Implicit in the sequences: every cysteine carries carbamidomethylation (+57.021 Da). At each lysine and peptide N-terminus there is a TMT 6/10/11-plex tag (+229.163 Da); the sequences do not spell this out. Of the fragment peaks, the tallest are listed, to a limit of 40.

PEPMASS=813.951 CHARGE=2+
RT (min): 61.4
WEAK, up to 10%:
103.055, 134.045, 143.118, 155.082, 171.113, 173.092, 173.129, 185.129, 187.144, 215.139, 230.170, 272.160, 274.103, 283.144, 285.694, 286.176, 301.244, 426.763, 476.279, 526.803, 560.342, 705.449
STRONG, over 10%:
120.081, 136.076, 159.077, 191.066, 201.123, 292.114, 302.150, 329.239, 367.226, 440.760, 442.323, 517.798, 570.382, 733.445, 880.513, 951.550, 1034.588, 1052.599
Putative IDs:
* VIQYFATIAVTGD (prob. 0.99)
Theoretical neutral mass: 1625.8868 Da
Matched intensity: 81%
Cleavage: one end was not made by the enzyme
Order taken from the database: I8-V10
Assigned peaks: b4 733.445; imm. F 120.081; b3 570.382; b7-18 1034.588; int(TG) 159.077; imm. Y 136.076; b5 880.513; b6 951.550; y3 292.114; int(VT) 201.123; b2 442.323; b1 329.239; b7 1052.599; y2 191.066; cleaved tag 230.170; int(TI-28) 187.144; int(VT-28) 173.129; y1 134.045; int(TI) 215.139; int(AV-28) 143.118; int(AVT) 272.160; int(AV) 171.113; a4 705.449; a1 301.244; int(AT-18) 155.082; int(AT) 173.092; int(ATI) 286.176; int(IA) 185.129; y3-18 274.103

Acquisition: The sample derives from Mus musculus. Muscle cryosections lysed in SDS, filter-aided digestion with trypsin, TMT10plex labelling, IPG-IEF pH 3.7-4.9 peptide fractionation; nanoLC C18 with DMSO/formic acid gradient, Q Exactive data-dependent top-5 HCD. Conditions of this sample: strain: C57BL/6 background; material: tibialis anterior muscle; health: mixed: healthy and Duchenne muscular dystrophy models; multiplexed genotypes: wild type, mdx, mdx52 (3 mice each); fraction: IEF fraction 13. The digesting enzyme was trypsin. Note that the data were acquired on Q Exactive with HCD fragmentation.